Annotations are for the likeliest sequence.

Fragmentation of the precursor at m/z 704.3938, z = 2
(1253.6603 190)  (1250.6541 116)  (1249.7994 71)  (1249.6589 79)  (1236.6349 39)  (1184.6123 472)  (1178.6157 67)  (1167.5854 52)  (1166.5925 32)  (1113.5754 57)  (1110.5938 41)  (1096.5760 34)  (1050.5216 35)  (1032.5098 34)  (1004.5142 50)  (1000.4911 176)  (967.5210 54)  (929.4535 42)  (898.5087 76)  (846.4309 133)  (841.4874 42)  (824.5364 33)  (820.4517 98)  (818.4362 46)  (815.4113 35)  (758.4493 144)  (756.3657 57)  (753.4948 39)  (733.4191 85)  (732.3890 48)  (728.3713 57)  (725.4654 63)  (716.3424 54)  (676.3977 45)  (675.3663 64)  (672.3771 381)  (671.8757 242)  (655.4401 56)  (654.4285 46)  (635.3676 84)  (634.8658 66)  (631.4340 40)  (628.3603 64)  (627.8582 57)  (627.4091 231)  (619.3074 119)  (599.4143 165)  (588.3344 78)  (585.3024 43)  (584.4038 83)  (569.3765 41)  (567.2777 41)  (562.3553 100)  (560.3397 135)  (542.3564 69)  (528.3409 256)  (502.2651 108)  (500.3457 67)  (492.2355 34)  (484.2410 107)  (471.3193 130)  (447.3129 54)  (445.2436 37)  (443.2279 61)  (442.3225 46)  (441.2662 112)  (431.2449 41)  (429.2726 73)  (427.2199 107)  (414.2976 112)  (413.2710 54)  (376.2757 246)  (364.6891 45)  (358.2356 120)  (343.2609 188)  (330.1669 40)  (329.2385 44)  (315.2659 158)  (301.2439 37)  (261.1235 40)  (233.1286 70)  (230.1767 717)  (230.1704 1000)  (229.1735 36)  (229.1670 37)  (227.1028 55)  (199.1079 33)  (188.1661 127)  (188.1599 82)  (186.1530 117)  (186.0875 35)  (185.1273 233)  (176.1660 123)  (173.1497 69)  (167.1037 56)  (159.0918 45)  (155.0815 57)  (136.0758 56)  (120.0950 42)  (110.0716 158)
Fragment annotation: intact tag at 230.1704, y1 at 376.2757, a3 at 560.3397, b6 at 846.4309, b2 at 441.2662, y2 at 562.3553, y5 at 820.4517, y4 at 733.4191, b3 at 588.3344, b4 at 675.3663, y6 at 967.5210, a2 at 413.2710, a7 at 1004.5142, b5 at 732.3890, a6 at 818.4362, immonium W at 159.0918, y3 at 676.3977, b7 at 1032.5098
Assignment: (+229.16)-PNFSGNWK(+229.16)
Estimated confidence: 0.90
Molecular formula: C60[13C]8H100N14[15N]2O16
Monoisotopic mass: 1406.7712 Da
Bonds covered: 6 of 7
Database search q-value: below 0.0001
Species: Homo sapiens
Precursor neutral mass: 1406.773 Da
Order not shown by the fragments: P1-N2

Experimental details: The sample comes from Homo sapiens. Recorded for this sample: run type: fraction series; material: cells; fraction: 7. The proteins underwent trypsin digestion. Mass spectrometer: Q Exactive HF. Fragmentation method: HCD.